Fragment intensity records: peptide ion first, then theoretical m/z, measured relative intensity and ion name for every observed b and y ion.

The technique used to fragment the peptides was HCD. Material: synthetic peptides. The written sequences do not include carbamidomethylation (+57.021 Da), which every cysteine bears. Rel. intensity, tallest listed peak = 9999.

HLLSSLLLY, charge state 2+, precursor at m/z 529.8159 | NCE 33
{182.081, 5200} <y1>
{251.150, 1800} <b2>
{295.165, 2800} <y2>
{364.234, 1100} <b3>
{382.737, 100} <b7²⁺>
{451.266, 700} <b4>
{538.298, 2199} <b5>
{651.382, 9901} <b6>
{764.466, 9999} <b7>
{877.551, 1100} <b8>

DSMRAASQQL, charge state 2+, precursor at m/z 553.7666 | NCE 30
{132.102, 1200} <y1>
{260.160, 4299} <y2>
{316.645, 1400} <b6²⁺>
{360.161, 1300} <b7²⁺>
{424.190, 4199} <b8²⁺>
{488.219, 3501} <b9²⁺>
{490.208, 1100} <b4>
{561.245, 2400} <b5>
{632.282, 8598} <b6>
{719.314, 5600} <b7>
{847.373, 9999} <b8>
{975.431, 2500} <b9>

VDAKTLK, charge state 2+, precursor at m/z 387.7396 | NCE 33
{147.113, 4099} <y1>
{215.103, 2800} <b2>
{245.173, 100} <y4²⁺>
{258.145, 300} <b5²⁺>
{260.197, 1600} <y2>
{280.692, 1500} <y5²⁺>
{286.140, 300} <b3>
{338.205, 1700} <y6²⁺>
{361.245, 5200} <y3>
{489.340, 2099} <y4>
{515.282, 400} <b5>
{560.377, 5200} <y5>
{675.404, 9999} <y6>

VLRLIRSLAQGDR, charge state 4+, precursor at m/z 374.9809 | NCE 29
{174.087, 159} <y3²⁺>
{175.119, 3650} <y1>
{280.192, 635} <b7³⁺>
{290.146, 1269} <y2>
{347.167, 8568} <y3>
{369.261, 159} <b3>
{376.269, 1269} <b6²⁺>
{419.785, 4919} <b7²⁺>
{428.921, 1111} <y11³⁺>
{451.744, 317} <y8²⁺>
{466.616, 9999} <y12³⁺>
{475.226, 2063} <y4>
{476.327, 9838} <b8²⁺>
{511.845, 8412} <b9²⁺>
{546.263, 317} <y5>
{564.828, 317} <y10²⁺>
{575.875, 317} <b10²⁺>

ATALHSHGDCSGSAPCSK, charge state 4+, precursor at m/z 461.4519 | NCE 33
{147.113, 500} <y1>
{173.092, 1300} <b2>
{234.145, 1200} <y2>
{244.129, 200} <b3>
{246.118, 2900} <y4²⁺>
{281.636, 200} <y5²⁺>
{394.175, 2900} <y3>
{445.709, 1300} <b9²⁺>
{491.228, 9999} <y4>
{494.272, 300} <b5>
{525.725, 1100} <b10²⁺>
{562.265, 1200} <y5>
{569.241, 400} <b11²⁺>
{581.304, 200} <b6>
{597.751, 700} <b12²⁺>
{641.267, 300} <b13²⁺>
{649.297, 800} <y6>
{706.319, 500} <y7>
{793.351, 100} <y8>
{890.411, 600} <b9>

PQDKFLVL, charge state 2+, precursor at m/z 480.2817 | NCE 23
{132.102, 1999} <y1>
{226.119, 1600} <b2>
{231.170, 2700} <y2>
{341.146, 400} <b3>
{365.200, 1100} <b6²⁺>
{414.734, 9999} <b7²⁺>
{469.241, 700} <b4>
{616.309, 900} <b5>
{619.418, 200} <y5>
{729.393, 3501} <b6>
{734.445, 2099} <y6>
{828.461, 2300} <b7>
{862.503, 1200} <y7>

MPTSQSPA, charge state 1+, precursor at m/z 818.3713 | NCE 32
{187.108, 7499} <y2>
{229.101, 2099} <b2>
{274.140, 3701} <y3>
{330.148, 4499} <b3>
{417.180, 2400} <b4>
{545.239, 4799} <b5>
{632.271, 9999} <b6>
{687.331, 1200} <y7>